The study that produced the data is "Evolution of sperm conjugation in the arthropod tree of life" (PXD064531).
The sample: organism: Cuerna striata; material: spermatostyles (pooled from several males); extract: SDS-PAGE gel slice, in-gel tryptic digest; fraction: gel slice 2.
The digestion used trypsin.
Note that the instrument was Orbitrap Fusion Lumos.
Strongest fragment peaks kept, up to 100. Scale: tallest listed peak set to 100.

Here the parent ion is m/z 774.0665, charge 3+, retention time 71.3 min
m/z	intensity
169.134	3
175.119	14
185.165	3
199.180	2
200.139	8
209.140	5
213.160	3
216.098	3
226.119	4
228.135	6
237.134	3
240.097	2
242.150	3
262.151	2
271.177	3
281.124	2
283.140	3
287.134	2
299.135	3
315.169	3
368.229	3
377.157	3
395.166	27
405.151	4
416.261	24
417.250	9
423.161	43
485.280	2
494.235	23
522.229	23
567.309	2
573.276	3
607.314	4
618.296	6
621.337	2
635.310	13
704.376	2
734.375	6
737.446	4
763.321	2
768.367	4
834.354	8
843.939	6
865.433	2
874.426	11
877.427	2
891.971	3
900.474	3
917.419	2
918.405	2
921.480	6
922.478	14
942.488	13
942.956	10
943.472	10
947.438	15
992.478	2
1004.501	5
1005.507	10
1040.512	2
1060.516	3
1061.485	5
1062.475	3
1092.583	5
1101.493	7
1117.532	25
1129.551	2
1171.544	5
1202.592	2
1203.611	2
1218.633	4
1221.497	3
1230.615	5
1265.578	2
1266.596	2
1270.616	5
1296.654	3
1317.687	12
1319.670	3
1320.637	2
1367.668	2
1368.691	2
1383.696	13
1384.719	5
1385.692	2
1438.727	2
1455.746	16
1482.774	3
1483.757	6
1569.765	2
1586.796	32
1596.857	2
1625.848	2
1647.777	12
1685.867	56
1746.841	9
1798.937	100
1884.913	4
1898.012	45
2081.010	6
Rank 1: [Gln->pyro-Glu]-QSSHVIVMAATNRPNSIDGALR (probable)
Formula: C97H162N32O32S | Calculated mass: 2319.1754 Da | Matched intensity: 59% | Backbone bonds with an ion: 9 of 21
Marked peaks:
175.119: y1
416.261: y4
942.488: y9
1384.719: y13
1455.746: y14
1586.796: y15
1685.867: y16
1798.937: y17
1898.012: y18
423.161: b4
522.229: b5
635.310: b6
734.375: b7
865.433: b8
271.177: y2-NH3
1296.654: y12-NH3
1367.668: y13-NH3
1438.727: y14-NH3
1569.765: y15-NH3
405.151: b4-H2O
618.296: b6-NH3
395.166: a4
494.235: a5
607.314: a6
185.165: int VI-CO
209.140: int HV-CO
213.160: int VI
216.098: int TN
237.134: int HV
242.150: int GAL
281.124: int PNS-H2O
287.134: int ATN
299.135: int PNS